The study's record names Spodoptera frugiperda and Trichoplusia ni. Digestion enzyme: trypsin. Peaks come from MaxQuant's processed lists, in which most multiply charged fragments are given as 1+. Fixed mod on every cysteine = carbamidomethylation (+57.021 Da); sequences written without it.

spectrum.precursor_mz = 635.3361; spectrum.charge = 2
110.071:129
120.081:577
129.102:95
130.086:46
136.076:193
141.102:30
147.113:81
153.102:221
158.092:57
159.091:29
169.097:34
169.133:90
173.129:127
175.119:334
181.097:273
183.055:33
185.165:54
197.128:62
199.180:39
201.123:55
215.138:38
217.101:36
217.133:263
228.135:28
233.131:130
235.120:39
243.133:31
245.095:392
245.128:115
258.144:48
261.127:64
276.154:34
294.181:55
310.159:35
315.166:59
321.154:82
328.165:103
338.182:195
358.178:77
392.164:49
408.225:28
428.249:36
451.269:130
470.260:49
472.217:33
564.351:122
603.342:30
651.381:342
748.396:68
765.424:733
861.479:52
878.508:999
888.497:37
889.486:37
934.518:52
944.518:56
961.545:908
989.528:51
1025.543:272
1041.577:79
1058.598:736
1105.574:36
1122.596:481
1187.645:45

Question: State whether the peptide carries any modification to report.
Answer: Yes, specifically oxidation on M3.

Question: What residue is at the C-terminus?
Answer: Arginine, R.

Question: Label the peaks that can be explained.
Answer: 175.119: y1 +R; 338.182: y2 +Y; 451.269: y3 +I; 564.351: y4 +L; 651.381: y5 +S; 765.424: y6 +N; 878.508: y7 +L; 1025.543: y8 +M[Oxidation]; 1122.596: y9 +P; 245.128: b2 +FP; 392.164: b3 +M[Oxidation]; 158.092: y1-NH3; 321.154: y2-NH3; 748.396: y6-NH3; 861.479: y7-NH3; 961.545: y8-CH4SO; 1058.598: y9-CH4SO; 1105.574: y9-NH3; 328.165: b3-CH4SO; 217.133: a2; 173.129: internal SL-CO; 201.123: internal SL; 217.101: internal PM[Oxidation]-CO; 228.135: internal LN; 233.131: internal M[Oxidation]L-CO; 245.095: internal PM[Oxidation]; 261.127: internal M[Oxidation]L; 315.166: internal LNS; 358.178: internal PM[Oxidation]L; 428.249: internal LNSL; 120.081: immonium F; 136.076: immonium Y

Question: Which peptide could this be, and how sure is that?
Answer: FPM[Oxidation]LNSLIYR - secure

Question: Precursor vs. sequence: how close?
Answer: By calculation the m/z is 635.3366, which means an error of -0.9 ppm.

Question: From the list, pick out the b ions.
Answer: b2 and b3.